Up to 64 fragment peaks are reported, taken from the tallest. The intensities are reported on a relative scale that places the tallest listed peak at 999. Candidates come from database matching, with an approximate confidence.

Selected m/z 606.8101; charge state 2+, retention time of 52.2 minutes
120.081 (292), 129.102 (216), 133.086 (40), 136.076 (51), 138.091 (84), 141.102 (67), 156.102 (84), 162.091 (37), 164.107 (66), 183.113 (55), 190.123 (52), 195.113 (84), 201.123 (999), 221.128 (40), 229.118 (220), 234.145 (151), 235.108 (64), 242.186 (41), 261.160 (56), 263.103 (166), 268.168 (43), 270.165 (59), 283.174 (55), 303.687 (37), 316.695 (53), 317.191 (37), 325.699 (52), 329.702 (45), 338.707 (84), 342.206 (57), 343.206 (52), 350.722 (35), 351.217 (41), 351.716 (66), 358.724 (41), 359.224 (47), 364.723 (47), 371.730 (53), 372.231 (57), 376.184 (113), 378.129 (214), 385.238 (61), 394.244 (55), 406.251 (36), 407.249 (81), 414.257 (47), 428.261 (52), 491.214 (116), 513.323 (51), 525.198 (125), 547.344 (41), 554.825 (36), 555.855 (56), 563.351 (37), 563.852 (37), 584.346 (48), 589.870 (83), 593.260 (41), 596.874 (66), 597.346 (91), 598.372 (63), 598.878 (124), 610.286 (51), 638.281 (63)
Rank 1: DIFDFDLIKS
Certainty: tentative
Annotation:
120.081 292 imm(F)
129.102 216 ?
133.086 40 ?
136.076 51 ?
138.091 84 ?
141.102 67 ?
156.102 84 ?
162.091 37 ?
164.107 66 ?
183.113 55 ?
190.123 52 ?
195.113 84 ?
201.123 999 a(2)
221.128 40 ?
229.118 220 b(2)
234.145 151 y(2)
235.108 64 ?
242.186 41 ?
261.160 56 ?
263.103 166 ?
268.168 43 ?
270.165 59 ?
283.174 55 ?
303.687 37 ?
316.695 53 ?
317.191 37 ?
325.699 52 ?
329.702 45 ?
338.707 84 ?
342.206 57 ?
343.206 52 ?
350.722 35 ?
351.217 41 ?
351.716 66 ?
358.724 41 ?
359.224 47 ?
364.723 47 ?
371.730 53 ?
372.231 57 ?
376.184 113 b(3)
378.129 214 int DFD
385.238 61 ?
394.244 55 ?
406.251 36 ?
407.249 81 ?
414.257 47 ?
428.261 52 ?
491.214 116 b(4)
513.323 51 ?
525.198 125 int FDFD
547.344 41 ?
554.825 36 ?
555.855 56 ?
563.351 37 ?
563.852 37 ?
584.346 48 ?
589.870 83 ?
593.260 41 ?
596.874 66 ?
597.346 91 ?
598.372 63 ?
598.878 124 ?
610.286 51 a(5)
638.281 63 b(5)

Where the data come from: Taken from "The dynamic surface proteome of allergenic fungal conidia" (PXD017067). Conditions of this sample: organism: Alternaria alternata; material: resting conidia. Enzyme: trypsin. The instrument was Q Exactive.